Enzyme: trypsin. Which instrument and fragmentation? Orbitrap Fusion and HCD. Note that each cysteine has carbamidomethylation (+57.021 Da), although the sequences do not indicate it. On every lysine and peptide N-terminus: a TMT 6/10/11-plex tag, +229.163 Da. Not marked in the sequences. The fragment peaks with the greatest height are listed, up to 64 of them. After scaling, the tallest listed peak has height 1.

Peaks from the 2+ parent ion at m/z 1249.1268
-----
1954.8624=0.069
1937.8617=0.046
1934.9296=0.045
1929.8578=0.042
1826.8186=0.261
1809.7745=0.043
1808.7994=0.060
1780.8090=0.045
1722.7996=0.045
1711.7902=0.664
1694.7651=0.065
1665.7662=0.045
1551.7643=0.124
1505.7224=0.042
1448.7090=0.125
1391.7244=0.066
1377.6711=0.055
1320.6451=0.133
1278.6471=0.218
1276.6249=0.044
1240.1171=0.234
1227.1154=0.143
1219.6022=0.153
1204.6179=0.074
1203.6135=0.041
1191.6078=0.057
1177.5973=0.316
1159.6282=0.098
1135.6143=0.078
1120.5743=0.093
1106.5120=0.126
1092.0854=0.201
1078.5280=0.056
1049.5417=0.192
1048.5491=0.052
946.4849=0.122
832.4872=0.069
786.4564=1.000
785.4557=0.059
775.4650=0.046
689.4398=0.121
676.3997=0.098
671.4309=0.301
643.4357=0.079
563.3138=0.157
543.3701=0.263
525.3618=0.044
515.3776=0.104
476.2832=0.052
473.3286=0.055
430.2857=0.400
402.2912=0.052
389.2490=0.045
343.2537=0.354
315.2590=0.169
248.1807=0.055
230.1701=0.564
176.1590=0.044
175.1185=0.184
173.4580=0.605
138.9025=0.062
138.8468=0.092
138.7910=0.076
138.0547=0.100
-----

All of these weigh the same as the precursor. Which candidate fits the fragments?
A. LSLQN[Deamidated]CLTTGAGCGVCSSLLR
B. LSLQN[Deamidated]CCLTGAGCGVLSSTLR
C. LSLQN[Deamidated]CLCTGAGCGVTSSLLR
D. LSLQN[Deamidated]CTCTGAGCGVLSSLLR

Candidate B. Matching b and y ions: 11 for A, 31 for B, 25 for C and 11 for D.

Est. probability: 99%
Fragment matches: 175.1185 y1, 230.1701 tag ion, 315.2590 a1, 343.2537 b1, 389.2490 y3, 402.2912 a2, 430.2857 b2, 476.2832 y4, 515.3776 a3, 525.3618 b3-H2O, 543.3701 b3, 563.3138 y5, 643.4357 a4, 671.4309 b4, 676.3997 y6, 775.4650 y7, 786.4564 b5, 832.4872 y8, 946.4849 b6, 1049.5417 y10, 1078.5280 a7, 1106.5120 b7, 1120.5743 y11, 1177.5973 y12, 1191.6078 a8, 1219.6022 b8, 1240.1171 p-H2O^2, 1278.6471 y13, 1320.6451 b9, 1377.6711 b10, 1391.7244 y14, 1448.7090 b11, 1505.7224 b12, 1551.7643 y15, 1665.7662 b13, 1694.7651 y16-NH3, 1711.7902 y16, 1722.7996 b14, 1808.7994 y17-H2O, 1809.7745 y17-NH3, 1826.8186 y17, 1934.9296 b16, 1937.8617 y18-NH3, 1954.8624 y18